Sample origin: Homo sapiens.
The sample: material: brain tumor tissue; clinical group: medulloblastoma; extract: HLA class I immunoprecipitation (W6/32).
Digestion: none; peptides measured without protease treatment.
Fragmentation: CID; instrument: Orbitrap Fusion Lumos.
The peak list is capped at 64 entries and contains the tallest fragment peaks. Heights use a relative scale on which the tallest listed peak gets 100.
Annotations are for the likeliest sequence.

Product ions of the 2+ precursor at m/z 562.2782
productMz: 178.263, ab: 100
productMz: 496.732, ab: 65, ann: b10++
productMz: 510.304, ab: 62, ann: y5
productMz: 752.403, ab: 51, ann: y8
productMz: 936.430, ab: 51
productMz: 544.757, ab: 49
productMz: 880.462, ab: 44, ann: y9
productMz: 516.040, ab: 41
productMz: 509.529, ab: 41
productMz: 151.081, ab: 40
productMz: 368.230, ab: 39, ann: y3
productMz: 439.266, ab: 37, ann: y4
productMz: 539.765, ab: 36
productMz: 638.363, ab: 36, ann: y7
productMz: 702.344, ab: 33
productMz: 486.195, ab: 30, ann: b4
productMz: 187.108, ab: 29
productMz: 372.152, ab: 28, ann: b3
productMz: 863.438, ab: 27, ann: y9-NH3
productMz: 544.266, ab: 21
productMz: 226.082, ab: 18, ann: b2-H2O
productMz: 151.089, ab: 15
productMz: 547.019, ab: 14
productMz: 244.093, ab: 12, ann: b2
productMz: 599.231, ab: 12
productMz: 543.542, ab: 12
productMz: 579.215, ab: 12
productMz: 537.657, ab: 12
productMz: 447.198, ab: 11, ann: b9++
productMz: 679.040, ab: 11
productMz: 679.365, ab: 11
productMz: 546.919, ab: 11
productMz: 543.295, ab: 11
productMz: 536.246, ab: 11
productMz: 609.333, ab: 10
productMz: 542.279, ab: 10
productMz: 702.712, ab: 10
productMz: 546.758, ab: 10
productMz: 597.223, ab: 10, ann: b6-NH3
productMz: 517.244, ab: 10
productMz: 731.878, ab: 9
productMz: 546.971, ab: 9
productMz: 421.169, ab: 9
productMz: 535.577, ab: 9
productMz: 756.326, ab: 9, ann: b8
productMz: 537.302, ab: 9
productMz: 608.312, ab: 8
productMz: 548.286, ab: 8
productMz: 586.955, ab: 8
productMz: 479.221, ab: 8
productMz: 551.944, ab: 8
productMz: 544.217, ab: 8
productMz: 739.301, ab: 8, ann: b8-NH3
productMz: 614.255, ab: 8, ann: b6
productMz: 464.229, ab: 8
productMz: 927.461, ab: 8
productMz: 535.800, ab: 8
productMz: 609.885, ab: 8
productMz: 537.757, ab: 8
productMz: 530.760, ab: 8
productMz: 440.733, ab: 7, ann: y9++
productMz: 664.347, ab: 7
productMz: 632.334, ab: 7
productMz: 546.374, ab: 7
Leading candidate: NEQNGAAAHVI
Confidence: very strong
Modified residues: none | Molecular formula: C46H74N16O17 | Theoretical neutral mass: 1122.5418 Da | Error: +0.1 ppm | Matched intensity: 39% | Protein match: DNA-directed RNA polymerase II subunit RPB1 (POLR2A, P24928) | Taxon: Homo sapiens | Precursor neutral mass: 1122.542 Da | Order not shown by the fragments: N1-E2, G5-A6